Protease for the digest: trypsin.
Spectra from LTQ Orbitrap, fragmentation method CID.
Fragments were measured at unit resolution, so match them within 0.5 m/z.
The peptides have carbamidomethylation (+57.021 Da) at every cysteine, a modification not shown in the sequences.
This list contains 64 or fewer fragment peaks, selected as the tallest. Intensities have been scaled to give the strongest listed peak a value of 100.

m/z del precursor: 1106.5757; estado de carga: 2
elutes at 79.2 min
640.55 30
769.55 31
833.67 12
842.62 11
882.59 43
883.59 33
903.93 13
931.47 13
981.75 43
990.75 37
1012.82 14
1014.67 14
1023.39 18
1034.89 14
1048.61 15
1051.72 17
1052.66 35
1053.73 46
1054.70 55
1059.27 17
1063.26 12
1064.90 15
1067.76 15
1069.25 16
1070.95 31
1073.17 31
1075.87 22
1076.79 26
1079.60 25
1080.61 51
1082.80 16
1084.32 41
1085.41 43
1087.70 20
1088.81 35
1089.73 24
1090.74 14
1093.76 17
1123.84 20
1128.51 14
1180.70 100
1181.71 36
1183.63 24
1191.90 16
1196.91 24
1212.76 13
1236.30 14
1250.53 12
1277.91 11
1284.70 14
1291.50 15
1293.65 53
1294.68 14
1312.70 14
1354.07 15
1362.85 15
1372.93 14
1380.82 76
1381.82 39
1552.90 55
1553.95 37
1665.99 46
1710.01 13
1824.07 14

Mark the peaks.
y5+ at 640.55, y6+ at 769.55, y7+ at 882.59, y8+ at 981.75, y9+ at 1052.66, y10+ at 1123.84, y11+ at 1180.70, y12+ at 1293.65, y13+ at 1380.82, y15+ at 1552.90, y16+ at 1665.99, y16++ at 833.67, y19++ at 990.75, b17+ at 1710.01, y13-H2O+ at 1362.85, b10-H2O+ at 1014.67, b14-H2O+ at 1312.70, y11+ isotope at 1181.71, y12+ isotope at 1294.68, y13+ isotope at 1381.82, y15+ isotope at 1553.95

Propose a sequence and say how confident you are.
TMTNVLGDSIGAAVIEHLSQR, probability 0.99

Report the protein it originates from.
Excitatory amino acid transporter 4 (Slc1a6, O35544), residues 502 to 522.

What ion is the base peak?
The annotation at m/z 1180.70 is y11+, which stands for the last 11 residues (GAAVIEHLSQR), charge 1+.